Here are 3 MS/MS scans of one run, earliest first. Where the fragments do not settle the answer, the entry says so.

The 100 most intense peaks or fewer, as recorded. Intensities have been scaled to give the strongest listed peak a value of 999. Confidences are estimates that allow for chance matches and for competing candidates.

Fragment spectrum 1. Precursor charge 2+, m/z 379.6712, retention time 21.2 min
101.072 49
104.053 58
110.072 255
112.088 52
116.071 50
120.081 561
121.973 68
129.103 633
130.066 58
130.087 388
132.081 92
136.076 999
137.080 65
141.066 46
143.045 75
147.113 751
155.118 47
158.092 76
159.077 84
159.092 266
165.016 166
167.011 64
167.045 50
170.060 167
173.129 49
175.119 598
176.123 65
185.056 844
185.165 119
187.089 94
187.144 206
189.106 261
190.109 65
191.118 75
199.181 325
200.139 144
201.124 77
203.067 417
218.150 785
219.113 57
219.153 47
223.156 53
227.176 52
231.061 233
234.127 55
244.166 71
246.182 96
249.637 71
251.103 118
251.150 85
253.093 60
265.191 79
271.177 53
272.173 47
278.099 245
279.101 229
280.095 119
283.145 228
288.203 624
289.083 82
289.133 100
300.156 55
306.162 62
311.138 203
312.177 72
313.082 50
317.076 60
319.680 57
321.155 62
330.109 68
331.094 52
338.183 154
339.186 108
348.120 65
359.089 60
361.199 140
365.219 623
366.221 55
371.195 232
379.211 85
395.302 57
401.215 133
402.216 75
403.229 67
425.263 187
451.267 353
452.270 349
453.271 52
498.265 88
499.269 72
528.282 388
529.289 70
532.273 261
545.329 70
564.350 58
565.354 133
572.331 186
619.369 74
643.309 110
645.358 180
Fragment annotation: no ion series assigned
Best match: none found

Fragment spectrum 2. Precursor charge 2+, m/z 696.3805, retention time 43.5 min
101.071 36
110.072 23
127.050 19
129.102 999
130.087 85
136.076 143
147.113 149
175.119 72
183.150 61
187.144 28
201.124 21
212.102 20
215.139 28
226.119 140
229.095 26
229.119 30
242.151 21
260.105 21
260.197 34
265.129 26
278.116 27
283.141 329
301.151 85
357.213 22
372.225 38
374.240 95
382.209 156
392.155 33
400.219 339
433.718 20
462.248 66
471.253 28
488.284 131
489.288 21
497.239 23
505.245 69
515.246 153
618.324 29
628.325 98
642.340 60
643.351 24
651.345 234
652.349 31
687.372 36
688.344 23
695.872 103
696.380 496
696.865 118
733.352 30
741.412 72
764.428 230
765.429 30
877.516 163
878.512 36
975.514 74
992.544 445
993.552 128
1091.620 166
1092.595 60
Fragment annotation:
m/z 147.113: y1 +K
m/z 260.197: y2 +I
m/z 374.240: y3 +N
m/z 488.284: y4 +N
m/z 651.345: y5 +Y
m/z 764.428: y6 +L
m/z 877.516: y7 +I
m/z 992.544: y8 +D
m/z 1091.620: y9 +V
m/z 301.151: b3 +GDK
m/z 400.219: b4 +V
m/z 515.246: b5 +D
m/z 628.325: b6 +I
m/z 741.412: b7 +L
m/z 129.102: y1-H2O
m/z 130.087: y1-NH3
m/z 357.213: y3-NH3
m/z 471.253: y4-NH3
m/z 975.514: y8-NH3
m/z 283.141: b3-H2O
m/z 382.209: b4-H2O
m/z 497.239: b5-H2O
m/z 372.225: a4
m/z 687.372: precursor-H2O 2+
m/z 696.380: precursor 2+
m/z 201.124: int DI-CO
m/z 229.095: int NN
m/z 229.119: int DI
m/z 278.116: int YN
m/z 392.155: int YNN
m/z 136.076: immonium Y
m/z 489.288: y4 13C
m/z 652.349: y5 13C
m/z 765.429: y6 13C
m/z 993.552: y8 13C
Best match: GDKVDILYNNIK
Reliability: 99%
Not ruled out: nothing close
Organism: Homo sapiens

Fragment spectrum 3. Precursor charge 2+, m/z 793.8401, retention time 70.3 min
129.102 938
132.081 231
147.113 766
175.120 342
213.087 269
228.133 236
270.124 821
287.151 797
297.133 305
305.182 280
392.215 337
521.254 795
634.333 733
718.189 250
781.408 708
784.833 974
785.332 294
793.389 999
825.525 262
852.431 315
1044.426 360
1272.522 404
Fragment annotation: no ion series assigned
Best match: no reliable match

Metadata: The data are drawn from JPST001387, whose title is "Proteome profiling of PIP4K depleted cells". Species: Homo sapiens. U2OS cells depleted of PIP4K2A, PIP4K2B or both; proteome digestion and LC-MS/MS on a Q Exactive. Sample conditions: strain: U2OS; material: cells. The proteins underwent trypsin digestion. Instrument = Q Exactive.